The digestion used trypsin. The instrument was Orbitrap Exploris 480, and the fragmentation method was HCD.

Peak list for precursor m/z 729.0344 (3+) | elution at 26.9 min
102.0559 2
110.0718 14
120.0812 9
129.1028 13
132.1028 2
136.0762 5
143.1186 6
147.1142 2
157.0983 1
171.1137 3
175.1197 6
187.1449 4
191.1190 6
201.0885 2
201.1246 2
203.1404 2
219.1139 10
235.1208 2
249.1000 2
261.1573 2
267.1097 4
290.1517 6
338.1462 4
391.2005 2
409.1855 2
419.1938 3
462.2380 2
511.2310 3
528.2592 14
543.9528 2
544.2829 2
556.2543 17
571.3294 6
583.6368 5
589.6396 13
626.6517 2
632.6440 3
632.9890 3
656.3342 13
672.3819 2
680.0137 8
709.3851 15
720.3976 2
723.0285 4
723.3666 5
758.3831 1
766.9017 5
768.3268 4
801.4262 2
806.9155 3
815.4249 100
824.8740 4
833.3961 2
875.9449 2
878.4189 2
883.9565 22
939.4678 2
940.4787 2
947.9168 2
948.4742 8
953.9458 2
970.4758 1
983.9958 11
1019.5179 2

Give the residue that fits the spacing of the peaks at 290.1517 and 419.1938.
Observed 129.0421, residue mass 129.0426, matched to glutamate (E).

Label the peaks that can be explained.
175.1197: y1 +R | 672.3819: y7 | 801.4262: y8 +E | 571.3294: y11²⁺ +ALR | 709.3851: y13²⁺ +FE | 766.9017: y14²⁺ +D | 815.4249: y15²⁺ +P | 883.9565: y16²⁺ +H | 948.4742: y17²⁺ +E | 983.9958: y18²⁺ +A | 656.3342: y18³⁺ | 1019.5179: y19²⁺ +A | 680.0137: y19³⁺ | 219.1139: b2 +FA | 290.1517: b3 +A | 419.1938: b4 +E | 556.2543: b5 +H | 878.4189: b16²⁺ | 970.4758: b18²⁺ +LA | 758.3831: y14-NH3²⁺ | 806.9155: y15-NH3²⁺ | 939.4678: y17-H2O²⁺ | 191.1190: a2 | 391.2005: a4 | 528.2592: a5 | 723.0285: p-H2O³⁺ | 723.3666: p-NH3³⁺ | 201.0885: int(AE) | 235.1208: int(HP) | 249.1000: int(EH-H2O) | 267.1097: int(EH) | 338.1462: int(AEH) | 409.1855: int(AAEH) | 102.0559: imm. E | 110.0718: imm. H | 120.0812: imm. F

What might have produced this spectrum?
FAAEHPDFEALRENGALAAR 99%